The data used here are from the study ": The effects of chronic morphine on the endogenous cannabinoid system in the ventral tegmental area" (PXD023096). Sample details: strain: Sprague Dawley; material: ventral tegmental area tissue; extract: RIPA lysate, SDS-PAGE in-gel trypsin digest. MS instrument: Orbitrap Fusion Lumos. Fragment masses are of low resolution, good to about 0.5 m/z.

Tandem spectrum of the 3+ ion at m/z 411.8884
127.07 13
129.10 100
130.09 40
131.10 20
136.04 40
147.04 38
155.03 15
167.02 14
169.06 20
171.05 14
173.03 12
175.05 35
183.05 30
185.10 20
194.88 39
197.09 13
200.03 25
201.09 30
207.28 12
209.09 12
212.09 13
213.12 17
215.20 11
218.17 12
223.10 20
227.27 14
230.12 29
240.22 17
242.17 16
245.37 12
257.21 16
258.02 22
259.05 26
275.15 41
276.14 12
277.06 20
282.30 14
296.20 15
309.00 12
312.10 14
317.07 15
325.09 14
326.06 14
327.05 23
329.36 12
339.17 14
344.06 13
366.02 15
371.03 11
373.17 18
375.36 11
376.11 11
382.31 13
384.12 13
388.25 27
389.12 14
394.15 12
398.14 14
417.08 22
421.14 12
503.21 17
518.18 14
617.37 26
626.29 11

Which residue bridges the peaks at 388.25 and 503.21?
The spacing of 114.96 matches aspartate (D), whose residue mass is 115.03.

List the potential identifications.
LQM(ox)EVNDIKK [near certain, 99%]

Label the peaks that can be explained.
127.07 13 none
129.10 100 y1-18
130.09 40 none
131.10 20 none
136.04 40 none
147.04 38 y1
155.03 15 none
167.02 14 none
169.06 20 none
171.05 14 none
173.03 12 none
175.05 35 none
183.05 30 none
185.10 20 none
194.88 39 none
197.09 13 none
200.03 25 none
201.09 30 none
207.28 12 none
209.09 12 none
212.09 13 none
213.12 17 none
215.20 11 none
218.17 12 none
223.10 20 none
227.27 14 none
230.12 29 none
240.22 17 none
242.17 16 b2
245.37 12 none
257.21 16 none
258.02 22 none
259.05 26 none
275.15 41 y2
276.14 12 none
277.06 20 none
282.30 14 none
296.20 15 none
309.00 12 none
312.10 14 none
317.07 15 none
325.09 14 none
326.06 14 none
327.05 23 none
329.36 12 none
339.17 14 none
344.06 13 none
366.02 15 none
371.03 11 none
373.17 18 none
375.36 11 none
376.11 11 none
382.31 13 none
384.12 13 none
388.25 27 y3
389.12 14 none
394.15 12 none
398.14 14 none
417.08 22 none
421.14 12 none
503.21 17 y4
518.18 14 b4
617.37 26 y5
626.29 11 none

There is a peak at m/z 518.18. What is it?
m/z 518.18 is due to b4, that is, the first 4 residues (LQME), charge 1+.

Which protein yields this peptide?
SH3 domain-containing kinase-binding protein 1 (Sh3kbp1, Q925Q9), residues 695 to 704.

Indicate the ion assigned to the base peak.
Assignment for m/z 129.10: y1-18, i.e. the last residue (K), charge 1+ after loss of water.

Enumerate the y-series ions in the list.
y1, y2, y3, y4 and y5.